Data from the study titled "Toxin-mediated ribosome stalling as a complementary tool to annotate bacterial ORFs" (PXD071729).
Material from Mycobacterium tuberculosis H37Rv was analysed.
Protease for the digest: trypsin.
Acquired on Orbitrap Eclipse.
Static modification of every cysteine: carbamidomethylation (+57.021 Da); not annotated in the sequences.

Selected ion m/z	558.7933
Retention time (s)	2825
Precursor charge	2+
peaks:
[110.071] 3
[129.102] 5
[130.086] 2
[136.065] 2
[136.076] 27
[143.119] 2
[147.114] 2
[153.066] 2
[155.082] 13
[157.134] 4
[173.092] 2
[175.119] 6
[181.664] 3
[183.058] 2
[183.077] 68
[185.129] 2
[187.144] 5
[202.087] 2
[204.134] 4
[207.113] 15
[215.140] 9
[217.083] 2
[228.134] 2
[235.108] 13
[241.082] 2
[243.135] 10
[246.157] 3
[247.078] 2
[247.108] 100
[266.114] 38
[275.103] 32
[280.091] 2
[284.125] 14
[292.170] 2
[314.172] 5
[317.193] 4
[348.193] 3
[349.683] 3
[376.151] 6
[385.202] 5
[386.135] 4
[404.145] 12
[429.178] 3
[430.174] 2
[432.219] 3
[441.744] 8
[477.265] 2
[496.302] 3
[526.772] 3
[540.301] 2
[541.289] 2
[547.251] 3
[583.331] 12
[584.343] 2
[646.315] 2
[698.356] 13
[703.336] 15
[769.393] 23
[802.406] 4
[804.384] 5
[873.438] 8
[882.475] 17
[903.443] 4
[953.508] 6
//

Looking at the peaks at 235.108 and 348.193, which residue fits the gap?
The spacing comes out at 113.085. That corresponds to leucine or isoleucine (L/I), residue mass 113.084.

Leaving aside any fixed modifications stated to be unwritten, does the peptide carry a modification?
The answer is no.

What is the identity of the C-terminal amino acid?
Arginine, written R.

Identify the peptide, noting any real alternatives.
1) YALADSHLAR 99%

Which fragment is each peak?
* 175.119 = y1
* 246.157 = y2
* 496.302 = y4
* 583.331 = y5
* 292.170 = y5++
* 698.356 = y6
* 349.683 = y6++
* 769.393 = y7
* 385.202 = y7++
* 882.475 = y8
* 441.744 = y8++
* 953.508 = y9
* 477.265 = y9++
* 235.108 = b2
* 348.193 = b3
* 207.113 = a2
* 110.071 = H immonium
* 136.076 = Y immonium
Another precursor seems to contribute: LEAVGVDDAAR (2+), giving b2 243.135, b3 314.172, y3 317.193, y4 432.219, y5 547.251, y6 646.315, y7 703.336, y8 802.406, y9 873.438